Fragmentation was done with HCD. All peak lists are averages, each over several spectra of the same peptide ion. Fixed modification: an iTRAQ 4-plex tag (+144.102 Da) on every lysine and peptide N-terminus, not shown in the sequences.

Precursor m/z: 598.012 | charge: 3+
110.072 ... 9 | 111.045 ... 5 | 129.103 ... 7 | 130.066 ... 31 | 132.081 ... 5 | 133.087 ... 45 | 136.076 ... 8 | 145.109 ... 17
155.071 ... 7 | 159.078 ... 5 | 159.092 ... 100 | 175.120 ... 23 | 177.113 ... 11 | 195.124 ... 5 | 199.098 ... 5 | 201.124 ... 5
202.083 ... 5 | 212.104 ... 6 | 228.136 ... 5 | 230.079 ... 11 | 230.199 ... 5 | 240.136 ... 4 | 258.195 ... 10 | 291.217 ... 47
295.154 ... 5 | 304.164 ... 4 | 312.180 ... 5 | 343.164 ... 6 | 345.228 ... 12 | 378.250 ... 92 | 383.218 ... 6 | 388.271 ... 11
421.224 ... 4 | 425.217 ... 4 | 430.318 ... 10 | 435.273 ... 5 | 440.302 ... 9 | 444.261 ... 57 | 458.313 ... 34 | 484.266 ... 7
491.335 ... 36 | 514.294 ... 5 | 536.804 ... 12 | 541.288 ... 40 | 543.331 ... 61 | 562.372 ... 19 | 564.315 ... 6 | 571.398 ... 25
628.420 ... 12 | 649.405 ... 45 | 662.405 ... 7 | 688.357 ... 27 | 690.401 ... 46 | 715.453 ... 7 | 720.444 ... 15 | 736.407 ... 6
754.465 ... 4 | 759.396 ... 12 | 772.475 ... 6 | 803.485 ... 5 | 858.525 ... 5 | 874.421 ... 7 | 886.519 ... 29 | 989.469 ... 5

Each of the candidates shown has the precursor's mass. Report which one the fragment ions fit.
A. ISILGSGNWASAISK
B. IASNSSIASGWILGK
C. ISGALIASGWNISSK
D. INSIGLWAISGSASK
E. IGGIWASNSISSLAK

A
Matches (b and y ions) = 14 for A, 2 for B, 4 for C, 3 for D and 4 for E.

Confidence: 99%
Peak assignments:
m/z 159.092: imm. W
m/z 378.250: y2
m/z 291.217: y1
m/z 649.405: y5
m/z 491.335: y3
m/z 458.313: b3
m/z 886.519: b8
m/z 571.398: b4
m/z 562.372: y4
m/z 145.109: cleaved tag
m/z 720.444: y6
m/z 345.228: b2
m/z 628.420: b5
m/z 258.195: b1
m/z 430.318: a3
m/z 440.302: b3-H2O
m/z 715.453: b6
m/z 772.475: b7
m/z 202.083: int(GSG)
m/z 159.078: int(AS)
m/z 230.199: a1
m/z 858.525: a8
m/z 201.124: int(SI)
m/z 754.465: b7-H2O